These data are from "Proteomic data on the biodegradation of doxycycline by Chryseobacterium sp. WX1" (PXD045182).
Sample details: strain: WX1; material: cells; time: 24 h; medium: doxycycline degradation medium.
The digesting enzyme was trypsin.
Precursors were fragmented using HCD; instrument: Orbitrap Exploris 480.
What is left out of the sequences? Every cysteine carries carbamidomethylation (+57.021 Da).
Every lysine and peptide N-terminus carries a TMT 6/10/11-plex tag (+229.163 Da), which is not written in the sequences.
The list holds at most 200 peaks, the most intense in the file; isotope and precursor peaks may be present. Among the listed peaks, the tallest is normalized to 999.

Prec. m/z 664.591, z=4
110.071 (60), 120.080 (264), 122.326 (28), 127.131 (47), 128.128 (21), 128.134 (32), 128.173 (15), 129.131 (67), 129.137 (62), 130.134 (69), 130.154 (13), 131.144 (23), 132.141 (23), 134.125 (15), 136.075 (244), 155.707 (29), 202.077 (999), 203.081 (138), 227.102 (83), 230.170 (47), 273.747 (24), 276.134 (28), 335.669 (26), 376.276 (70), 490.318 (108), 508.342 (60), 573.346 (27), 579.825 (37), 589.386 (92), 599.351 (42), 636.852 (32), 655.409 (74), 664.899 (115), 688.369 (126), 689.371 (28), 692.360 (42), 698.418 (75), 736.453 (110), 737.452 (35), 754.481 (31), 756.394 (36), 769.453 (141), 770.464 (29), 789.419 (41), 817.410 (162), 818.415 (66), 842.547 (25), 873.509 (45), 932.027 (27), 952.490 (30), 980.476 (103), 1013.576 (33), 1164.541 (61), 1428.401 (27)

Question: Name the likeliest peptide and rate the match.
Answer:
#1 TELDEYFQQNADVHFVNK (near certain, 99%)

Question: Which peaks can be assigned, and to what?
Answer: 110.071 Imm-H, 120.080 Imm-F, 127.131 reporter, 128.128 reporter, 128.134 reporter, 129.131 reporter, 129.137 reporter, 130.134 reporter, 131.144 reporter, 136.075 Imm-Y, 230.170 tag ion, 276.134 int. FQ, 376.276 y1, 490.318 y2, 573.346 b3, 579.825 y8++, 589.386 y3, 636.852 y9++, 688.369 b4, 689.371 b4 iso1, 692.360 y10-NH3++, 736.453 y4, 737.452 y4 iso1, 756.394 y11-NH3++, 789.419 a5, 817.410 b5, 818.415 b5 iso1, 873.509 y5, 980.476 b6

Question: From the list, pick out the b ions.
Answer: b3, b4, b5 and b6.

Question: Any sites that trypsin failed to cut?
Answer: No missed sites.

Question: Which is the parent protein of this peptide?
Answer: Trigger factor (EG352_10870, A0AAD0YSS9, Chryseobacterium indologenes), residues 282 to 299 (shared; other genes: 1).

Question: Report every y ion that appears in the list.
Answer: y1, y2, y3, y4, y5, y8 and y9.